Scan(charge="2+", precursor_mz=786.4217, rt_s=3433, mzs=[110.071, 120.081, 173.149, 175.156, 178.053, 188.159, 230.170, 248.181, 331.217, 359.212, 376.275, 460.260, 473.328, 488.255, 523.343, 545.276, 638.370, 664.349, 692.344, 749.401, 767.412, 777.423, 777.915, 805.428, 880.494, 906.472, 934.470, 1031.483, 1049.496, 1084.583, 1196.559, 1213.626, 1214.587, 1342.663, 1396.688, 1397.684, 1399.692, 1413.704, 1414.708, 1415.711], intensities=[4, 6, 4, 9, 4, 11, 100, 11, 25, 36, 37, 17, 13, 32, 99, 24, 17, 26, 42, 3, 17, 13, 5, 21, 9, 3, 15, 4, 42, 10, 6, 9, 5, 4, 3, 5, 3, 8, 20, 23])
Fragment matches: 120.081 [imm F] | 230.170 [whole tag] | 331.217 [a1] | 359.212 [b1] | 376.275 [y1] | 460.260 [a2] | 488.255 [b2] | 523.343 [y2] | 545.276 [b3] | 638.370 [y3] | 664.349 [a4] | 692.344 [b4] | 749.401 [y4-H2O] | 767.412 [y4] | 805.428 [b5] | 880.494 [y5] | 906.472 [a6] | 934.470 [b6] | 1031.483 [b7-H2O] | 1049.496 [b7] | 1084.583 [y7] | 1196.559 [b8] | 1213.626 [y8]
Peptide matches: {"(tmt)-EEGFIEDFK(tmt)": "99%"}
Theoretical neutral mass: 1570.8285 Da
Error: +0.2 ppm
Explained intensity: 80%
Backbone bonds with an ion: 8 of 8
Order taken from the database: none

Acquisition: The digesting enzyme was trypsin.